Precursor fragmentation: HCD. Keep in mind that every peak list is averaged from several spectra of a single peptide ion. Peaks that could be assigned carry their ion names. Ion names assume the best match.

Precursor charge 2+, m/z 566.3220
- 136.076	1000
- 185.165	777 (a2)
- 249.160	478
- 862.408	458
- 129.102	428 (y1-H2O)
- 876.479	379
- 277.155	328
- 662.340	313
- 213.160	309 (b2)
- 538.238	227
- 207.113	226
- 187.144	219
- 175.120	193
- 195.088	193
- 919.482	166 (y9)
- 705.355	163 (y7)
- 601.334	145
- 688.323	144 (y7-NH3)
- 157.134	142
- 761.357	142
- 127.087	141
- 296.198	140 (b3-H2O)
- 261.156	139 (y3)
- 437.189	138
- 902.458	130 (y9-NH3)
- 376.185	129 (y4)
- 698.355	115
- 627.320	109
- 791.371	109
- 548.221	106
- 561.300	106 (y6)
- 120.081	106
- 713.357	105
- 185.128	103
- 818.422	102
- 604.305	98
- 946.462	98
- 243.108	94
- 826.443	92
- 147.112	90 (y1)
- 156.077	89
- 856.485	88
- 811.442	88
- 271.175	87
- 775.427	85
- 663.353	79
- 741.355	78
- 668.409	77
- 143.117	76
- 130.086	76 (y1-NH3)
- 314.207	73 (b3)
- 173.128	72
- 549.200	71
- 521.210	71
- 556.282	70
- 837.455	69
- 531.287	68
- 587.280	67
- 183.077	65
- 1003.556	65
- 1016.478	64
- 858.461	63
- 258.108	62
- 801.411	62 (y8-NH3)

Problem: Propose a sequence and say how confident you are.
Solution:
  VITLT(carb)GKDGGK	0.99

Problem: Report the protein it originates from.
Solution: Phosphoheptose isomerase (gmhA, P63224), residues 141 to 151.

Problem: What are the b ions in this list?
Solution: b2 and b3.